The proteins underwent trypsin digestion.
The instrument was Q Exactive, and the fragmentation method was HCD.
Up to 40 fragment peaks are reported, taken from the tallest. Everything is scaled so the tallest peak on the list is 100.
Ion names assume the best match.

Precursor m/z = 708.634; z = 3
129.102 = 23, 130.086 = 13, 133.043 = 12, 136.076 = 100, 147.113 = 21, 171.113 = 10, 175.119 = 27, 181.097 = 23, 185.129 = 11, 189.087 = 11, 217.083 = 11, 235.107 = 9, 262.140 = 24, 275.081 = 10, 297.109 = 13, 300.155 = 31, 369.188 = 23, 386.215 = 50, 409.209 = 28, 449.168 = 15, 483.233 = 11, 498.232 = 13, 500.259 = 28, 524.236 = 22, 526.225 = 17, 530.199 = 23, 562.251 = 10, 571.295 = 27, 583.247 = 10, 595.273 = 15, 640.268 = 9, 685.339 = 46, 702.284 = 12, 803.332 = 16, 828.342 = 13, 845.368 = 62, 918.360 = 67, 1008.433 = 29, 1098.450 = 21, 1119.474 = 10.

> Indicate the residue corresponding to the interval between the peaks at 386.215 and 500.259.
The peaks are 114.044 apart, matching asparagine (N) with residue mass 114.043.

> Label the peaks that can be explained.
175.119 -> y(1); 386.215 -> y(3); 500.259 -> y(4); 571.295 -> y(5); 685.339 -> y(6); 845.368 -> y(7); 1008.433 -> y(8); 217.083 -> b(2); 526.225 -> b(5); 583.247 -> b(6); 640.268 -> b(7); 803.332 -> b(8); 918.360 -> b(9); 369.188 -> y(3)-NH3; 483.233 -> y(4)-NH3; 828.342 -> y(7)-NH3; 1098.450 -> b(11)-H2O; 189.087 -> a(2); 498.232 -> a(5); 275.081 -> internal-C[Carbamidomethyl]N; 133.043 -> immonium C(cam); 136.076 -> immonium Y

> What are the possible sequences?
SETAHGGYDPTYC[Carbamidomethyl]NANPNR - confident, 99%

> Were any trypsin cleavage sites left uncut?
Count: 0.

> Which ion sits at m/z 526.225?
For m/z 526.225, the assignment is b(5): the first 5 residues (SETAH), charge 1+.